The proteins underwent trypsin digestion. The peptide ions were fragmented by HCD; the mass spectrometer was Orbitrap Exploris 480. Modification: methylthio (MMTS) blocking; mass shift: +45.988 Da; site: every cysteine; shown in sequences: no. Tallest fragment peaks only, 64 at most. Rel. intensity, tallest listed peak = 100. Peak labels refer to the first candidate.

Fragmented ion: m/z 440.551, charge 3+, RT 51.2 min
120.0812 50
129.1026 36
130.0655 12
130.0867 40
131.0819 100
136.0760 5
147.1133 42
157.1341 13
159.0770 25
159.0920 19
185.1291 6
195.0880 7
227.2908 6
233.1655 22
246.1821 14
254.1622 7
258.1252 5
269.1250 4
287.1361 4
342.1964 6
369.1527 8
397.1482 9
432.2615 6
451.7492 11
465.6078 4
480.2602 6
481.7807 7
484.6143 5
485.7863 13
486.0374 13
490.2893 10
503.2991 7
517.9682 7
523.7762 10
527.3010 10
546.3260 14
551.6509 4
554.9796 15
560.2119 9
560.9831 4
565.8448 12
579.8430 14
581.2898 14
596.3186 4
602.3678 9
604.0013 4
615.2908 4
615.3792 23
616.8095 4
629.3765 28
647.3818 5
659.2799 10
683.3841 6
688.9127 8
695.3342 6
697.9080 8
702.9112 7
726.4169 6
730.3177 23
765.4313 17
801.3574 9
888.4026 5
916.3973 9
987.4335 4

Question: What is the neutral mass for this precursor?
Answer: The expression (m/z − 1.00728) × 3 evaluates to 1318.631 Da.

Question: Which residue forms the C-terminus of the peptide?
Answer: Lysine [K].

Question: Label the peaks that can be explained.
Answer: 147.11 y1 +K; 246.18 y2 +V; 432.26 y3 +W; 503.30 y4 +A; 602.37 y5 +V; 765.43 y6 +Y; 451.75 y7++ +H; 480.26 y8++ +G; 523.78 y9++ +S; 581.29 y10++ +D; 616.81 y11++ +A; 159.08 b2 +SA; 129.10 y1-H2O; 130.09 y1-NH3; 131.08 a2; 397.15 internal DSGH; 136.08 Y immonium; 159.09 W immonium

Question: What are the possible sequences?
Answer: SADSGHYVAWVK - 99%

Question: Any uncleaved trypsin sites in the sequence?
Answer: No missed sites.

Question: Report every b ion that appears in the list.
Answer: b2.

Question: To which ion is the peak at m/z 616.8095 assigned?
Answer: m/z 616.8095, ion y11++, the last 11 residues (ADSGHYVAWVK), charge 2+.

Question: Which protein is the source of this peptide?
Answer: Ubiquitin carboxyl-terminal hydrolase 6 (UBP6, Q949Y0), residues 425 to 436 (other genes whose proteins hold it: 4).